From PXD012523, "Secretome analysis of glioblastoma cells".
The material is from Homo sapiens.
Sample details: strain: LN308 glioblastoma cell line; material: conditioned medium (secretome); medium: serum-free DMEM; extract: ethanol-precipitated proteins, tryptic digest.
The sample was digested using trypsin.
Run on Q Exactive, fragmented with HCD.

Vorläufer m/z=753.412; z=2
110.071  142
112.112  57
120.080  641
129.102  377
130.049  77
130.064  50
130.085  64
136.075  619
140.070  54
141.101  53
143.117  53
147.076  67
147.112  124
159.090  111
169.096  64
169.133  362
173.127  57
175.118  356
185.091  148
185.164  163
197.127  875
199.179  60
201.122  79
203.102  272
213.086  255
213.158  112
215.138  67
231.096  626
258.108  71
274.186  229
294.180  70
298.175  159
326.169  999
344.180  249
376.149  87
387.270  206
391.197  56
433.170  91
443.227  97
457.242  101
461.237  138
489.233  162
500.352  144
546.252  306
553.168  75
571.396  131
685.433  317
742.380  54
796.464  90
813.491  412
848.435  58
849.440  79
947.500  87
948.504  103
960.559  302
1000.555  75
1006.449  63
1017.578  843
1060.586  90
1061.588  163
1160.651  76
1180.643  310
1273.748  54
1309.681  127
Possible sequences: {"[Delta:H(2)C(2)]-LGEYGFQNALIVR": "90%"}
PTMs: an acetaldehyde adduct on the N-terminus
Calculated mass: 1504.8038 Da
Intensity explained: 65%
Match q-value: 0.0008
Precursor neutral mass: 1504.809 Da
Ions assigned: 112.112: a1+, 120.080: immonium F, 136.075: immonium Y, 169.133: a2+, 175.118: y1+, 185.164: int(IV-CO), 197.127: b2+, 213.158: int(IV), 274.186: y2+, 298.175: a3+, 326.169: b3+, 387.270: y3+, 461.237: a4+, 489.233: b4+, 500.352: y4+, 546.252: b5+, 571.396: y5+, 685.433: y6+, 796.464: y7-NH3+, 813.491: y7+, 960.559: y8+, 1000.555: y9-NH3+, 1006.449: b9+, 1017.578: y9+, 1180.643: y10+, 1309.681: y11+